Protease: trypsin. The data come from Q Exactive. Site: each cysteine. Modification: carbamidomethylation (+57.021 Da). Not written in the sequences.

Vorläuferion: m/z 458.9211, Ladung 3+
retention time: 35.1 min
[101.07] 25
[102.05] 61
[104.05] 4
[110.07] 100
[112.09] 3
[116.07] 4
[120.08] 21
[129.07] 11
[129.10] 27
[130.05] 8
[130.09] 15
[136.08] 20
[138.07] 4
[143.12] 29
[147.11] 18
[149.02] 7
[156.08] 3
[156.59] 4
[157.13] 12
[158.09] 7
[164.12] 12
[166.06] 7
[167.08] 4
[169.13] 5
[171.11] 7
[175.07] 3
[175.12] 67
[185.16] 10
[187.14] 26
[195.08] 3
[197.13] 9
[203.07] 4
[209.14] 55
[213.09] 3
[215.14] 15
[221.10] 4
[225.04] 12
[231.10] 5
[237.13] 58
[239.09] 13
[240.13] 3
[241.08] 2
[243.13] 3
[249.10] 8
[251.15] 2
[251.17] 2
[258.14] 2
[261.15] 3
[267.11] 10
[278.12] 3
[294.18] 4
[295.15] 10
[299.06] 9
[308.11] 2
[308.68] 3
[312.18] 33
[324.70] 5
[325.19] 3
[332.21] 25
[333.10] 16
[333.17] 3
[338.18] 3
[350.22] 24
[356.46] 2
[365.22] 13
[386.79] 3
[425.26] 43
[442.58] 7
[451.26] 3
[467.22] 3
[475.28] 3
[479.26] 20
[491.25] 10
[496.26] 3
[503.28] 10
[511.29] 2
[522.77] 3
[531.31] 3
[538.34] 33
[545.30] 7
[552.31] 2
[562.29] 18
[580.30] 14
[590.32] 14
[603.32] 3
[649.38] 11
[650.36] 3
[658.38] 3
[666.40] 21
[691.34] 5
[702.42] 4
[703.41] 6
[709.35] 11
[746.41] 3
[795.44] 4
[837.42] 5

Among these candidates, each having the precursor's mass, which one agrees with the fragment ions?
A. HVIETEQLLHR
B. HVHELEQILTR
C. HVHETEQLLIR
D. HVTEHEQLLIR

A
The number of matched b and y ions is 13 for A, 2 for B, 2 for C and 4 for D.

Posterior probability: 99%
Marked peaks: 101.07 [immonium Q] | 102.05 [immonium E] | 110.07 [immonium H] | 112.09 [immonium R-NH3] | 156.59 [y2^2] | 158.09 [y1-NH3] | 175.12 [y1] | 209.14 [a2] | 213.09 [internal ET-H2O] | 215.14 [internal IE-CO] | 231.10 [internal ET] | 237.13 [b2] | 240.13 [b4^2] | 243.13 [internal IE] | 295.15 [y2-NH3] | 312.18 [y2] | 325.19 [y5-NH3^2] | 332.21 [b3-H2O] | 350.22 [b3] | 425.26 [y3] | 451.26 [a4] | 479.26 [b4] | 538.34 [y4] | 552.31 [a5] | 562.29 [b5-H2O] | 580.30 [b5] | 649.38 [y5-NH3] | 666.40 [y5] | 691.34 [b6-H2O] | 709.35 [b6] | 795.44 [y6]